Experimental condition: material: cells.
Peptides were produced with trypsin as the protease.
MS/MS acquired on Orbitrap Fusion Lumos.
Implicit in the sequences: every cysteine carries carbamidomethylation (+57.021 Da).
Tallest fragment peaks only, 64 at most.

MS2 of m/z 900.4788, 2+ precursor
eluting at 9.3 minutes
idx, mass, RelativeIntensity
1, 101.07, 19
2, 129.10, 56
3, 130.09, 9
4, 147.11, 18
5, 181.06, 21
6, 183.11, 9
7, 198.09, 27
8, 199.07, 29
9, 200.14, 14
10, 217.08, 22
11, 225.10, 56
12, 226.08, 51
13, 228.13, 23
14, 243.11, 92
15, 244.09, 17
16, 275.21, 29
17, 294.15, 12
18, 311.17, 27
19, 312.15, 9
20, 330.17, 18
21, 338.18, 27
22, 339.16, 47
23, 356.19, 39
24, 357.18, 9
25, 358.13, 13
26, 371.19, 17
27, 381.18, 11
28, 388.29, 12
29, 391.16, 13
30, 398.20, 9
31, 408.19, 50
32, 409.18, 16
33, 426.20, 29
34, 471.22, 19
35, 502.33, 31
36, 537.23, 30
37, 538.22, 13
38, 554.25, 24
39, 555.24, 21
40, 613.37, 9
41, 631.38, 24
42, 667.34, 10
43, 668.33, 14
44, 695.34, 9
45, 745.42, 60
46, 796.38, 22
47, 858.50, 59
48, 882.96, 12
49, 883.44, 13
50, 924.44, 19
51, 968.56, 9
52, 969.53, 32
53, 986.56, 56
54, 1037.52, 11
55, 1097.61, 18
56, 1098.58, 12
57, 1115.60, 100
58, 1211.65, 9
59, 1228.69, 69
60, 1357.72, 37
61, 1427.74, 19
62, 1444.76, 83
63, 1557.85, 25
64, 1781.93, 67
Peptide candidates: {"QNLSELEQLNENLKK": 0.99}
Monoisotopic mass: 1798.9425 Da | Explained intensity: 80% | Residues whose order the peaks leave open: Q1-N2
Peak identities:
a1 101.07
y1-H2O 129.10
y1-NH3 130.09
y1 147.11
SE-H2O internal 199.07
NL-CO internal 200.14
SE internal 217.08
b2-H2O 225.10
b2-NH3 226.08
NL internal 228.13
b2 243.11
NE internal 244.09
y2 275.21
LSE-H2O internal 312.15
LSE internal 330.17
b3-H2O 338.18
b3-NH3 339.16
b3 356.19
LNE internal 357.18
NEN internal 358.13
LEQ internal 371.19
y3 388.29
b4-NH3 426.20
LNEN internal 471.22
y4 502.33
b5-H2O 554.25
b5-NH3 555.24
y5-H2O 613.37
y5 631.38
b6-H2O 667.34
b6-NH3 668.33
y6 745.42
b7-H2O 796.38
y7 858.50
b8-H2O 924.44
y8-H2O 968.56
y8-NH3 969.53
y8 986.56
b9-H2O 1037.52
y9-NH3 1098.58
y9 1115.60
y10 1228.69
y11 1357.72
y12-NH3 1427.74
y12 1444.76
y13 1557.85